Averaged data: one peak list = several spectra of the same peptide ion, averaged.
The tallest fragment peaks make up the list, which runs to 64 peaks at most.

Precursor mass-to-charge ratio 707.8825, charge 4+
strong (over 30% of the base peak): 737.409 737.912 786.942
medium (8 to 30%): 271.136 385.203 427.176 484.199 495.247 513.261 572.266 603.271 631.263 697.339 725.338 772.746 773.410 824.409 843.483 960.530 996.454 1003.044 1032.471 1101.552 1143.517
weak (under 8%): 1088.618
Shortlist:
* ELAAQPDVDGFLVGGASLKPEFVDIIK, 0.90
Calculated monoisotopic mass: 2827.5008 Da
Intensity explained: 89%
Residues whose order the peaks leave open: E1-A4, P6-D7, D9-G10, G14-L18, P20-K27
Peak annotations: y8 at 960.530, y9 +K at 1088.618, y14^2 at 737.409, y15^2 +V at 786.942, y16^2 +L at 843.483, y19^2 +DGF at 1003.044, y22^3 +PDV at 772.746, b4 at 385.203, b5 +Q at 513.261, b7 +PD at 725.338, b8 +V at 824.409, b10 +DG at 996.454, b11 +F at 1143.517, b5-18 at 495.247, a7 at 697.339, internal AAQ at 271.136, internal PDVD at 427.176, internal PDVDG at 484.199, internal PDVDGF at 631.263, y14^2+i at 737.912

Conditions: In terms of species, the sample is from Zea mays. Method used for fragmentation: CID.